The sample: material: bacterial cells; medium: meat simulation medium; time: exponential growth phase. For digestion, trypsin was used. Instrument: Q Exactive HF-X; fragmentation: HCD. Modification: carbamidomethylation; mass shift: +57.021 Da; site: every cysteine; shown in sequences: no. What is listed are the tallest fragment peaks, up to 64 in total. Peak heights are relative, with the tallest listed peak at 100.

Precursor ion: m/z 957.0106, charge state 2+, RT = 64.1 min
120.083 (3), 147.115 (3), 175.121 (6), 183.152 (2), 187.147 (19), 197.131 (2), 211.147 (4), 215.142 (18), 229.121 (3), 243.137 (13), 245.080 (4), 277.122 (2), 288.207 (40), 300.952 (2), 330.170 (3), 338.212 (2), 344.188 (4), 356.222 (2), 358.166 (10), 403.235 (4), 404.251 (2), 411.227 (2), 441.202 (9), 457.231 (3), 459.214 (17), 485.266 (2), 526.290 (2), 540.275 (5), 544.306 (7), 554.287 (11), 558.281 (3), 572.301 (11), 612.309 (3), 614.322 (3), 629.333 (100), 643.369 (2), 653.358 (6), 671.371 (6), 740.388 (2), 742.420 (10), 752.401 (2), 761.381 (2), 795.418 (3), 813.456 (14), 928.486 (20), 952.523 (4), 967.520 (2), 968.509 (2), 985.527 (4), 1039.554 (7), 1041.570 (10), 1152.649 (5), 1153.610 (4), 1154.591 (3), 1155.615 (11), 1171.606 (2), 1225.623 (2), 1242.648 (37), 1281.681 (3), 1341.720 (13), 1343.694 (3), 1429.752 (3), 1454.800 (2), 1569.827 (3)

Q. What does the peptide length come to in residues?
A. It has 17 residues.

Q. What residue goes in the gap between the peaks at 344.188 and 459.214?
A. The gap equals 115.026 and corresponds to aspartate (D), which has a residue mass of 115.027.

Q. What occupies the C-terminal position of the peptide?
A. Arginine, i.e. R.

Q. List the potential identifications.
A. TIEDLVSNLDAIPEDIR (prob. 0.99)

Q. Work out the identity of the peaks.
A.
| m/z | ion |
|---|---|
| 175.121 | y1 |
| 183.152 | internal IP-CO |
| 187.147 | a2 |
| 197.131 | b2-H2O |
| 211.147 | internal IP |
| 215.142 | b2 |
| 229.121 | internal DL |
| 243.137 | internal IE |
| 245.080 | internal ED |
| 288.207 | y2 |
| 344.188 | b3 |
| 358.166 | internal IED |
| 403.235 | y3 |
| 411.227 | internal AIPE |
| 441.202 | b4-H2O |
| 459.214 | b4 |
| 544.306 | a5 |
| 554.287 | b5-H2O |
| 572.301 | b5 |
| 612.309 | y5-NH3 |
| 629.333 | y5 |
| 653.358 | b6-H2O |
| 671.371 | b6 |
| 740.388 | b7-H2O |
| 742.420 | y6 |
| 813.456 | y7 |
| 928.486 | y8 |
| 967.520 | b9-H2O |
| 968.509 | b9-NH3 |
| 985.527 | b9 |
| 1041.570 | y9 |
| 1155.615 | y10 |
| 1171.606 | b11 |
| 1225.623 | y11-NH3 |
| 1242.648 | y11 |
| 1341.720 | y12 |
| 1454.800 | y13 |
| 1569.827 | y14 |

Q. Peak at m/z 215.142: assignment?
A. m/z 215.142 = b2; the first 2 residues (TI), charge 1+.

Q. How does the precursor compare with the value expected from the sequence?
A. Compared with the calculated m/z (956.9967), the error amounts to +14.5 ppm.

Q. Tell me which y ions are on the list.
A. y1, y2, y3, y5, y6, y7, y8, y9, y10, y11, y12, y13 and y14.

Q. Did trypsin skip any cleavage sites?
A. None.